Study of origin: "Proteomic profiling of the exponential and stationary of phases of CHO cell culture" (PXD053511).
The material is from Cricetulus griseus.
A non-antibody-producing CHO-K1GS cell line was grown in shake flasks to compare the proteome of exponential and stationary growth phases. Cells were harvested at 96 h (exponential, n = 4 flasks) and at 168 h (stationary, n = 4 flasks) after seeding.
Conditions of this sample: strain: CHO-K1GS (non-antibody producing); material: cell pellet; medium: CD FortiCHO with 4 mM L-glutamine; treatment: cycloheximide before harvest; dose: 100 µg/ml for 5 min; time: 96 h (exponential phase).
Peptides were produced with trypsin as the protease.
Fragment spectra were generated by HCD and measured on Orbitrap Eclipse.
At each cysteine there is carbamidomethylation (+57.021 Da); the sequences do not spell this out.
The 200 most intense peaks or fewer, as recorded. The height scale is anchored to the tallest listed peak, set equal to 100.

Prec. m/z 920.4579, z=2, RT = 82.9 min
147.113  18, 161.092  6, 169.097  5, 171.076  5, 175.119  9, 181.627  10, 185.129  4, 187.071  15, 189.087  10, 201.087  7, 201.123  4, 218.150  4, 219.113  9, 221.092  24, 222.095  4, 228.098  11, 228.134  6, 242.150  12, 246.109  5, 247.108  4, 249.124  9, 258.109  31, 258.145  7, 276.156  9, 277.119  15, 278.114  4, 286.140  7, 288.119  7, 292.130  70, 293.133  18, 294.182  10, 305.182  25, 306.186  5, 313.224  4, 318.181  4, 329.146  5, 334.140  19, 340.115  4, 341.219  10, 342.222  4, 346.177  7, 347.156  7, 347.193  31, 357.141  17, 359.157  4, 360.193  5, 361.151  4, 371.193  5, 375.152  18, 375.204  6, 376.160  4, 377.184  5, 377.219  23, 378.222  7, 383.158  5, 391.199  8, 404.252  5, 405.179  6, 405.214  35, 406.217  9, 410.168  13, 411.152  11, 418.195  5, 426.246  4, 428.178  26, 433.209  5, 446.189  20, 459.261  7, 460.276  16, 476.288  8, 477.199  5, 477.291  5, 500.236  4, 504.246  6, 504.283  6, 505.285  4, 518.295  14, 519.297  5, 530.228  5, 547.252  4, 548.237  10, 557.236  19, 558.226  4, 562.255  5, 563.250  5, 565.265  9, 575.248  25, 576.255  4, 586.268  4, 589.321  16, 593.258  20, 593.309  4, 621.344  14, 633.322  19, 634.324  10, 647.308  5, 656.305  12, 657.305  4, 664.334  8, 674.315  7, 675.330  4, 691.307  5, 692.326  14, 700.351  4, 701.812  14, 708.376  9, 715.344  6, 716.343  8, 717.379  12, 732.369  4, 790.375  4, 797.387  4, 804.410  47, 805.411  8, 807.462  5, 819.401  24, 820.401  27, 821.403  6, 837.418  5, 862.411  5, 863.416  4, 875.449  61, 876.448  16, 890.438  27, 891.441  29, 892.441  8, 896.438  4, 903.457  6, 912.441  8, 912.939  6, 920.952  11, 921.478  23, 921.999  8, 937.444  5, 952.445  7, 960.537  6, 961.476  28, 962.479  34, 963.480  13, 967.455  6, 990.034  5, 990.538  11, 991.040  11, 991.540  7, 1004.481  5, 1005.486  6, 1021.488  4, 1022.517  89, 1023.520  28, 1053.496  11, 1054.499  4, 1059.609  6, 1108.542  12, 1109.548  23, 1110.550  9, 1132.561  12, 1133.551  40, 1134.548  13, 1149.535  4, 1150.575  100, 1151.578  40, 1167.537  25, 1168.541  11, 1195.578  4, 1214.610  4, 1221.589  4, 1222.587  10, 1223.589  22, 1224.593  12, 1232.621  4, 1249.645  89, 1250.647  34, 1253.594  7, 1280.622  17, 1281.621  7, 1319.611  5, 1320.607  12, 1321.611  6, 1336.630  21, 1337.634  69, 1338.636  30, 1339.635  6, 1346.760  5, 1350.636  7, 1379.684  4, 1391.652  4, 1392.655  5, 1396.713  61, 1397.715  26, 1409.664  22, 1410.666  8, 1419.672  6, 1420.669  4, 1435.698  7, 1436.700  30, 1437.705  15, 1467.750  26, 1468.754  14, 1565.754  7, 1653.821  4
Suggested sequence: YGALVNNFAAWDNVSAK
Probability correct: 99%
PTMs: none
Elemental formula: C84H122N22O25
Calculated mass: 1838.8951 Da
Share of listed intensity explained: 20%
Bonds covered: 15 of 16
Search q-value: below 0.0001
Protein match: 5-cytosine rRNA methyltransferase NSUN4 (Nsun4, G3GYM9)
Order not fixed by the main ion series: Y1-G2
Annotated peaks:
m/z 147.113: y(1)+
m/z 218.150: y(2)+
m/z 305.182: y(3)+
m/z 404.252: y(4)+
m/z 518.295: y(5)+
m/z 633.322: y(6)+
m/z 819.401: y(7)+
m/z 890.438: y(8)+
m/z 961.476: y(9)+
m/z 1108.542: y(10)+
m/z 1222.587: y(11)+
m/z 1336.630: y(12)+
m/z 1435.698: y(13)+
m/z 221.092: b(2)+
m/z 292.130: b(3)+
m/z 405.214: b(4)+
m/z 504.283: b(5)+
m/z 732.369: b(7)+
m/z 201.123: y(2)-NH3+
m/z 1319.611: y(12)-NH3+
m/z 715.344: b(7)-NH3+
m/z 862.411: b(8)-NH3+
m/z 1004.481: b(10)-NH3+
m/z 377.219: a(4)+
m/z 476.288: a(5)+
m/z 222.095: b(2)+ iso1
m/z 293.133: b(3)+ iso1
m/z 306.186: y(3)+ iso1
m/z 378.222: a(4)+ iso1
m/z 406.217: b(4)+ iso1
m/z 477.291: a(5)+ iso1
m/z 505.285: b(5)+ iso1
m/z 519.297: y(5)+ iso1
m/z 634.324: y(6)+ iso1
m/z 863.416: b(8)-NH3+ iso1
m/z 891.441: y(8)+ iso1
m/z 892.441: y(8)+ iso2
m/z 1005.486: b(10)-NH3+ iso1
Probable co-eluting peptide: STGEAFVQFASQEIAEK (2+), giving b(2)+ 189.087, b(3)+ 246.109, y(2)+ 276.156, y(3)+ 347.193, b(4)+ 375.152, b(5)+ 446.189, y(4)+ 460.276, y(5)+ 589.321, b(6)+ 593.258, b(7)+ 692.326, y(6)+ 717.379, y(7)+ 804.410, y(8)+ 875.449, b(9)+ 967.455, y(9)+ 1022.517, y(10)+ 1150.575, y(11)+ 1249.645, y(12)+ 1396.713, y(13)+ 1467.750, y(15)+ 1653.821